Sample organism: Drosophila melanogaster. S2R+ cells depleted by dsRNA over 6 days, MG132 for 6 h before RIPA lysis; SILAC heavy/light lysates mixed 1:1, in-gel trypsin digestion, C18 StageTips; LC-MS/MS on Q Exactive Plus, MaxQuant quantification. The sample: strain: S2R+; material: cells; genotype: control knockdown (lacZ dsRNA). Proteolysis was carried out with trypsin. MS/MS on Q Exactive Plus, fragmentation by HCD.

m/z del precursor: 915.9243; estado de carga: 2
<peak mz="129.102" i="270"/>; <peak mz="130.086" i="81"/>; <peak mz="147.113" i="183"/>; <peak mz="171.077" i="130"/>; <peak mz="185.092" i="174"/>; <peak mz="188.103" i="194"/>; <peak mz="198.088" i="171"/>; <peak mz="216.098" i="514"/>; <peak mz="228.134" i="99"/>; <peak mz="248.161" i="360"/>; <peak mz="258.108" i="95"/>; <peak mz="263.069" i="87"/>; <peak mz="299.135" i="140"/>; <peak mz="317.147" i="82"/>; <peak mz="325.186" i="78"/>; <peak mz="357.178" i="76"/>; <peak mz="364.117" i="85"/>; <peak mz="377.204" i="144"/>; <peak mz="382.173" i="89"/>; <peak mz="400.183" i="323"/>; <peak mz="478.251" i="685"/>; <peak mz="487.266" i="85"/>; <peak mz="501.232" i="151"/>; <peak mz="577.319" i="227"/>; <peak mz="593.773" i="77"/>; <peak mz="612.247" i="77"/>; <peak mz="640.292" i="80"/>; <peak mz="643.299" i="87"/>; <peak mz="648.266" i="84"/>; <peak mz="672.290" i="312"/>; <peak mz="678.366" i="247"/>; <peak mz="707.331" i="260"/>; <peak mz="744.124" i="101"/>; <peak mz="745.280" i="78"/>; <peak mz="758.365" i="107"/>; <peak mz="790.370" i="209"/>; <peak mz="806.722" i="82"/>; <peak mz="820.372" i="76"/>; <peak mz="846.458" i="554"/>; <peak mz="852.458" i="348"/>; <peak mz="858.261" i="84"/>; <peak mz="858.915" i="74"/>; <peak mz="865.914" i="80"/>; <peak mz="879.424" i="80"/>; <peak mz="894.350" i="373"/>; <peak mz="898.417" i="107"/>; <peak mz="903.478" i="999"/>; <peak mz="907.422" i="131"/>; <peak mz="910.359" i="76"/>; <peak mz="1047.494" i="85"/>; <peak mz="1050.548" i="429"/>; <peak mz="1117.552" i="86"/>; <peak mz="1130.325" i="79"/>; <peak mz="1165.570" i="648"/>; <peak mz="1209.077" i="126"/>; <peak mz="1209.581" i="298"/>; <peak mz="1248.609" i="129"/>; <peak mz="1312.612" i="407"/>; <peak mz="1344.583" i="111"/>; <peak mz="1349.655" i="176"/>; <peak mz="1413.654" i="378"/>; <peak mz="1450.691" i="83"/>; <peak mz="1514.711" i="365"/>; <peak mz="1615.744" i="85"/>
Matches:
- NTTTTM[Oxidation]DFGPATVTETK (99%)
Formula: C76H123N19O31S
Calculated monoisotopic mass: 1829.8353 Da
Precursor error: -0.7 ppm
Share of listed intensity explained: 68%
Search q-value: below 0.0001
Organism: Drosophila melanogaster
Measured neutral mass: 1829.834 Da
Residues whose order the peaks leave open: N1-T2, P10-A11
Peaks accounted for: 147.11 (y1); 248.16 (y2); 377.20 (y3); 478.25 (y4); 577.32 (y5); 678.37 (y6); 846.46 (y8); 903.48 (y9); 1050.55 (y10); 1165.57 (y11); 1312.61 (y12); 1413.65 (y13); 707.33 (y13++); 1514.71 (y14); 1615.74 (y15); 216.10 (b2); 317.15 (b3); 129.10 (y1-H2O); 130.09 (y1-NH3); 1248.61 (y12-CH4SO); 1349.66 (y13-CH4SO); 198.09 (b2-H2O); 299.14 (b3-H2O); 400.18 (b4-H2O); 501.23 (b5-H2O); 648.27 (b6-H2O); 910.36 (b8-H2O); 188.10 (a2); 907.42 (parent-NH3++); 263.07 (int(M[Oxidation]D)); 364.12 (int(TM[Oxidation]D))